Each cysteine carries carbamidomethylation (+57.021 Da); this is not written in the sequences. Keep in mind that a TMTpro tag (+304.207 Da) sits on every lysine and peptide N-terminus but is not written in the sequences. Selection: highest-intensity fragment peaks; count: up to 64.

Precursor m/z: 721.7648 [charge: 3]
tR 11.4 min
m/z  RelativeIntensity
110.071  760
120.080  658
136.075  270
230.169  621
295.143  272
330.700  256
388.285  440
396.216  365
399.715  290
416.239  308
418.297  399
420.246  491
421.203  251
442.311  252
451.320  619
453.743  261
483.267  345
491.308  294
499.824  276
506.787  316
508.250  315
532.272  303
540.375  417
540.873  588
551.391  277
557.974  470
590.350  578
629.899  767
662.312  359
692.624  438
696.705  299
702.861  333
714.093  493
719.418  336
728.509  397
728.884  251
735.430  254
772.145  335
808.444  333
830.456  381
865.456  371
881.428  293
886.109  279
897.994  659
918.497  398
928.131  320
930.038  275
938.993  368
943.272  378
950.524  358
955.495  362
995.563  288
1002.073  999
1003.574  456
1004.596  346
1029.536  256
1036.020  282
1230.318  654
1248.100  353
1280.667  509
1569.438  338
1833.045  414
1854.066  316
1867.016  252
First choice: DGIISDIFDKK
Reliability: 99%
Mods: only the fixed ones; Calculated monoisotopic mass: 2162.2769 Da; Precursor error: -2.0 ppm; Share of listed intensity explained: 18%; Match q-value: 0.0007; Protein: Interferon-induced, double-stranded RNA-activated protein kinase (EIF2AK2, P19525); Protein's organism: Homo sapiens; Precursor neutral mass: 2162.273 Da
Fragment matches: 120.080 imm F | 420.246 b1 | 442.311 y2^2 | 451.320 y1 | 491.308 y3-NH3^2 | 499.824 y3^2 | 590.350 b3 | 629.899 y5^2 | 1280.667 b9

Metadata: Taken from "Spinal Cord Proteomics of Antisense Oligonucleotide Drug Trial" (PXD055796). Species of origin: Homo sapiens. Recorded for this sample: run type: fraction series; material: spinal cord tissue; extract: high-pH reversed-phase peptide fraction; fraction: 05. Enzyme used for proteolysis: trypsin. Acquisition: HCD on Orbitrap Astral.